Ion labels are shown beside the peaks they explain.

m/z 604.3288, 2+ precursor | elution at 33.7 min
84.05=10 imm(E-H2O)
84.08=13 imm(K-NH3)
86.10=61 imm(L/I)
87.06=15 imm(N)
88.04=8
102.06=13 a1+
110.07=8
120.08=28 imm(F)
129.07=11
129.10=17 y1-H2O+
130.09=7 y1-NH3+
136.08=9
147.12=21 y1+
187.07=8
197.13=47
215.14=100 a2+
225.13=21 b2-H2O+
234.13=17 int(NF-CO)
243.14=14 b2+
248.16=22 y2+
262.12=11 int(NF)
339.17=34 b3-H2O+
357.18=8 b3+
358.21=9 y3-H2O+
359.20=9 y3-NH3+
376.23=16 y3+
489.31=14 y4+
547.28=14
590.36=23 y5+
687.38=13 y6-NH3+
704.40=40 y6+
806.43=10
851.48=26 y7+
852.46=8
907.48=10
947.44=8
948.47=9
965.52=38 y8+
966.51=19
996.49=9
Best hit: EINFNTLQTK
Probability correct: 0.99
Formula: C53H86N14O18 | Error: +15.4 ppm | Matched intensity: 77% | Bonds covered: 8 of 9 | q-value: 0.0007 | Peptide ends: one end was not made by the enzyme | Residues the ladder does not order: E1-I2

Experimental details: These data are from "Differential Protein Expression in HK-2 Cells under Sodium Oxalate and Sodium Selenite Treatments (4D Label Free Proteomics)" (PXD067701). Derived from Homo sapiens. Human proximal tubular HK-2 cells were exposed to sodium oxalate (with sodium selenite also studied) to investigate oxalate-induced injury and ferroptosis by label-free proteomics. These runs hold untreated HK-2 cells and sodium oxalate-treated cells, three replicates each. For digestion, trypsin was used. Tandem mass spectra were obtained on Q Exactive by means of HCD fragmentation.